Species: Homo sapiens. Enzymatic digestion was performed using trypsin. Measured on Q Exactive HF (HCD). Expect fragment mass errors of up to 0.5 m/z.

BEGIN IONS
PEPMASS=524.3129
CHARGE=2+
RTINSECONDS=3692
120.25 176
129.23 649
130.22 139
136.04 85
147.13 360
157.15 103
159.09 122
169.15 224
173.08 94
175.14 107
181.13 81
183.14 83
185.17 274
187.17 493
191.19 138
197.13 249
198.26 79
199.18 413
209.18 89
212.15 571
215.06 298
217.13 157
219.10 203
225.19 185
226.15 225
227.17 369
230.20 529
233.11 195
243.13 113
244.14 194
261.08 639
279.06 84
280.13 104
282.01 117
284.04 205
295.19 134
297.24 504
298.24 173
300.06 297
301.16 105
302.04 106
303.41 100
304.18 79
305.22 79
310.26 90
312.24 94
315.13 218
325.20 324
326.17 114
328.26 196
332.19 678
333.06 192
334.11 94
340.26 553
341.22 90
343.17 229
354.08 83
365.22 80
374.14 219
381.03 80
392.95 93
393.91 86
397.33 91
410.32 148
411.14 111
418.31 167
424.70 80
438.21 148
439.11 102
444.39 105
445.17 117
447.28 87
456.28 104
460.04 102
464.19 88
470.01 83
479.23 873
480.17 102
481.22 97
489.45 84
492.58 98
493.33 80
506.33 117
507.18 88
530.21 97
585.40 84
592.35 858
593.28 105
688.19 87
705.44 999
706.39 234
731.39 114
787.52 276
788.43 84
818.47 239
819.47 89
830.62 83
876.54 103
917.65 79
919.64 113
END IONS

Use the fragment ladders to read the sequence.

The precursor sits at m/z 524.3129 with charge 2+, so the neutral mass is 1046.611 Da.

The y-ion series, read from the C-terminus, with a start of 19.018 (water plus a proton):
y1 147.13: +128.11 = K/Q
y2 261.08: +113.95 = N
y3 332.19: +71.11 = A
y4 479.23: +147.04 = F
y5 592.35: +113.12 = L/I
y6 705.44: +113.09 = L/I
y7 818.47: +113.03 = L/I
y8 919.64: +101.17 = T
Whole peptide (MH+) minus the last y ion: 127.98 = a gap that could be K/Q, or A + G

From a start of one proton (1.007), the b ions read from the N-terminal end:
b? 230.20: +229.19 = a gap that could be D + N, or K/Q + T
b? 343.17: +112.97 = L/I
b? 456.28: +113.11 = L/I
b? 787.52: +331.24 = a gap of unknown composition
Whole peptide (MH+, less water) minus the last b ion: 242.09 = a gap that could be E + L/I, or K/Q + N

These steps get as far as <gap 127.98>TLLLFAN(K/Q), leaving the gaps open. Leu and Ile weigh the same, so both are written L.

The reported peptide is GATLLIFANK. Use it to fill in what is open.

The gap of 127.98 is GA, calculated 128.059.
The peptide's calculated mass is 1046.612 Da.

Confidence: secure
Marked peaks:
| m/z | ion |
|---|---|
| 147.13 | y1 |
| 261.08 | y2 |
| 332.19 | y3 |
| 479.23 | y4 |
| 592.35 | y5 |
| 705.44 | y6 |
| 818.47 | y7 |
| 919.64 | y8 |
| 230.20 | b3 |
| 343.17 | b4 |
| 456.28 | b5 |
| 787.52 | b8 |
| 243.13 | y2-H2O |
| 244.14 | y2-NH3 |
| 212.15 | b3-H2O |
| 325.20 | b4-H2O |
| 129.23 | b2 or y1-H2O |
| 315.13 | y3-NH3 or a4 |
| 480.17 | y4 iso1 |
| 593.28 | y5 iso1 |
| 706.39 | y6 iso1 |
| 788.43 | b8 iso1 |
| 819.47 | y7 iso1 |